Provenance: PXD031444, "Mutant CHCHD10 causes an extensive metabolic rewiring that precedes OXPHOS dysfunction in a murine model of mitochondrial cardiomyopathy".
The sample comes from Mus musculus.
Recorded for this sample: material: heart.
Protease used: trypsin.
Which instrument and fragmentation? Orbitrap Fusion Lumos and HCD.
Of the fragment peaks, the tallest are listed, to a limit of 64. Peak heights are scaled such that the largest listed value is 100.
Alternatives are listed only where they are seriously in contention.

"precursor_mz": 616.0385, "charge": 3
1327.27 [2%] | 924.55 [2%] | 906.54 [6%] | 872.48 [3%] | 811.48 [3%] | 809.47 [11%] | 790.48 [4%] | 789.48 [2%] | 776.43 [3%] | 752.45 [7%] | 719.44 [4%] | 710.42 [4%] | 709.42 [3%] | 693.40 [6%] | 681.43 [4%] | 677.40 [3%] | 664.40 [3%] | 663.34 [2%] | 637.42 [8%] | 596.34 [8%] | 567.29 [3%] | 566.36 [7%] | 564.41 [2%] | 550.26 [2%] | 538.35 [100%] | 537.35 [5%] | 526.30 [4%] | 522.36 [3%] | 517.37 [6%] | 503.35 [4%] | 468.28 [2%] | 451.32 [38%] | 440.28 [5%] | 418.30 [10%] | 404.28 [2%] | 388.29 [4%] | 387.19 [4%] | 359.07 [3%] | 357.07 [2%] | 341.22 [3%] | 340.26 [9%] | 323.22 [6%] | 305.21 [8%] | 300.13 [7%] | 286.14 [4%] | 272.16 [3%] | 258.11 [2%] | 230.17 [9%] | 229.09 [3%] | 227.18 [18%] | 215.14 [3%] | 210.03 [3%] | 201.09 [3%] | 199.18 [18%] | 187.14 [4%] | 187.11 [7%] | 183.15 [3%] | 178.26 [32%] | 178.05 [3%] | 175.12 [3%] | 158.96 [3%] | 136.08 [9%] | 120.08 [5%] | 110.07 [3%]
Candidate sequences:
- LLLINNAATLGDVSK(tmtpro) - confident
Elemental formula: C76[13C]7H145N19[15N]2O25 | Theoretical neutral mass: 1845.0896 Da | From protein: Sepiapterin reductase (Spr, Q64105) | Location: 96-110 | Species: Mus musculus
Assigned peaks: 187.11 internal VS, 187.14 internal TL-CO, 199.18 a2, 215.14 internal TL, 227.18 b2, 229.09 internal NN, 272.16 internal TLG, 286.14 internal LGD, 300.13 internal NNA, 305.21 tag ion, 340.26 b3, 341.22 internal LIN, 387.19 internal TLGD, 451.32 y1, 538.35 y2, 637.42 y3, 664.40 b6-NH3, 681.43 b6, 752.45 y4, 809.47 y5, 906.54 b9-H2O, 924.55 b9